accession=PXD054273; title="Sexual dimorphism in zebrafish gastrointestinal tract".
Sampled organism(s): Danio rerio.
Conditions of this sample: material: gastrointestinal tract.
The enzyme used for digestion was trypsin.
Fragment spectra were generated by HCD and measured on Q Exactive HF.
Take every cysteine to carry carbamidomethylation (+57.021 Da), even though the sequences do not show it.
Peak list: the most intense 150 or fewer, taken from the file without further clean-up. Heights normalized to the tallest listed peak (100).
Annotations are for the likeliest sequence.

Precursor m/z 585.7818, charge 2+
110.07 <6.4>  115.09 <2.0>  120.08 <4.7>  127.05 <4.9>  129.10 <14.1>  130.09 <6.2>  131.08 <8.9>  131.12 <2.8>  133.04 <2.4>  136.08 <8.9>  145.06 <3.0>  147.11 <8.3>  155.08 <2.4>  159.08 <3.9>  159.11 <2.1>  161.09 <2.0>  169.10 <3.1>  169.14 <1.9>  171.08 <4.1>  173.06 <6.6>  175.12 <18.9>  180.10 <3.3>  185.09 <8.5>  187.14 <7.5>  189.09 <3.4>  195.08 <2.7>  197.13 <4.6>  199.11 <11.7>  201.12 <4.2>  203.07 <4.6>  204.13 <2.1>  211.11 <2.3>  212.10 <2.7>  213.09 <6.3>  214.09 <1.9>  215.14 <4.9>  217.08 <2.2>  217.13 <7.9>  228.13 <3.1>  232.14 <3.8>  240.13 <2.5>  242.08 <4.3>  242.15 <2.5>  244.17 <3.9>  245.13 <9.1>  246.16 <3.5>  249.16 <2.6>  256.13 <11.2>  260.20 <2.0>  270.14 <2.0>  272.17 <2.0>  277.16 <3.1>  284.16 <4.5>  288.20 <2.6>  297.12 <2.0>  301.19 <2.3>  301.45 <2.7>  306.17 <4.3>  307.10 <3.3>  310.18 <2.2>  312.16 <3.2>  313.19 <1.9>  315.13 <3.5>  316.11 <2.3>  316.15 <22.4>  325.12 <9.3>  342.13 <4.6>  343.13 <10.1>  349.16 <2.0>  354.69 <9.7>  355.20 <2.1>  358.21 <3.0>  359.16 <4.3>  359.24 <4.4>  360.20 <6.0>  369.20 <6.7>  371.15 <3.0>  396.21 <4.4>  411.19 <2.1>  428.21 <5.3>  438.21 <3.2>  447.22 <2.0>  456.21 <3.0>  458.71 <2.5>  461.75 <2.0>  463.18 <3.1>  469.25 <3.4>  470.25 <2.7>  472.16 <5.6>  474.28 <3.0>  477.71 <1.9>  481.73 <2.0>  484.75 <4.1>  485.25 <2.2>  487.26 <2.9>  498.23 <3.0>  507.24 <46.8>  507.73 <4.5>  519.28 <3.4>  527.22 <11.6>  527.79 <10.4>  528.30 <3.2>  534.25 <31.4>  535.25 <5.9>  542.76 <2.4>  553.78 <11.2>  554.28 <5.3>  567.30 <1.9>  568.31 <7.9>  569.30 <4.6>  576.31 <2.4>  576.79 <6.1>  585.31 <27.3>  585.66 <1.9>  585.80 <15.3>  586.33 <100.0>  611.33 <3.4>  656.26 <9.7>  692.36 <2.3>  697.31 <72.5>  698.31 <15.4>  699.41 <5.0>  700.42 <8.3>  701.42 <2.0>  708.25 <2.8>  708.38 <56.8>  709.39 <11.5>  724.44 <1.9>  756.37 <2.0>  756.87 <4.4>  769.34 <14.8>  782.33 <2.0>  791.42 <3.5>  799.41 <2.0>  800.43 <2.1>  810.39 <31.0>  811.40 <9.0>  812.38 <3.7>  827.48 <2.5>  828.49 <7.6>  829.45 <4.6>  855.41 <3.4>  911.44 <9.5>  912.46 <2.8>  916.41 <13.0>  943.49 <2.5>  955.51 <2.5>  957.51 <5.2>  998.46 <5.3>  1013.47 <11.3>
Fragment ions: 175.12 is y1, 246.16 is y2, 359.24 is y3, 474.28 is y4, 611.33 is y5, 306.17 is y5^2, 708.38 is y6, 354.69 is y6^2, 855.41 is y7, 428.21 is y7^2, 484.75 is y8^2, 203.07 is b2, 316.15 is b3, 463.18 is b4, 697.31 is b6, 349.16 is b6^2, 791.42 is y7-CH4SO, 396.21 is y7-CH4SO^2, 553.78 is precursor-CH4SO^2, 110.07 is immonium H, 355.20 is y6^2+i, 485.25 is y8^2+i, 554.28 is precursor-CH4SO^2+i, 698.31 is b6+i, 709.39 is y6+i
Candidate peptides:
1) SDLM[Oxidation]PHDLAR	0.99
Formula: C48H79N15O17S
Precursor mass error: -0.7 ppm
From protein: Trifunctional enzyme subunit beta, mitochondrial (hadhb, Q7ZTH6)
Specificity: one end was not made by the enzyme
Order taken from the database: S1-D2